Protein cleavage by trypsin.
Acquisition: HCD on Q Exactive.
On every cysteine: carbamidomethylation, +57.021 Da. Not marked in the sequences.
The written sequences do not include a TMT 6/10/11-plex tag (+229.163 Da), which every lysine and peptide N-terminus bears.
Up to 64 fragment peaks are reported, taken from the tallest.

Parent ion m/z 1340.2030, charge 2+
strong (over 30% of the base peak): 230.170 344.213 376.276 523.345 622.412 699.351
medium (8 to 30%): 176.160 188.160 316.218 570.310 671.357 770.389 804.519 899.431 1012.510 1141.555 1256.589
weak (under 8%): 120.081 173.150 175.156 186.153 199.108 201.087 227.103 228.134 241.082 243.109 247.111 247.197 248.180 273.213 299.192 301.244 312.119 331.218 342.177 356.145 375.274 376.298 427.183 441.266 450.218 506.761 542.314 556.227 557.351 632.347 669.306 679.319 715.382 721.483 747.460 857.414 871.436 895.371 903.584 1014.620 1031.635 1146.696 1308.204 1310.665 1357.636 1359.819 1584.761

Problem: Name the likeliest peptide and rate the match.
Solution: NPEEAELEDTLNQVM[+15.9949]VVFK
Est. probability: 99%

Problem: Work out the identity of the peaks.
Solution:
y1 +K 376.276
y2 +F 523.345
y3 +V 622.412
y4 +V 721.483
b1 +N 344.213
b2 +P 441.266
b3 +E 570.310
b4 +E 699.351
b5 +A 770.389
b6 +E 899.431
b7 +L 1012.510
b8 +E 1141.555
b9 +D 1256.589
b10 +T 1357.636
b12 +LN 1584.761
y5-CH4SO 804.519
y6-CH4SO 903.584
y10-CH4SO 1359.819
a1 316.218
a3 542.314
a4 671.357
a6 871.436
precursor-CH4SO++ 1308.204
PE-CO internal 199.108
EA internal 201.087
PE internal 227.103
LN internal 228.134
NQ internal 243.109
VM[+15.9949] internal 247.111
NQV internal 342.177
PEE internal 356.145
PEEA internal 427.183
PEEAE internal 556.227
PEEAEL internal 669.306
immonium F 120.081
whole tag 230.170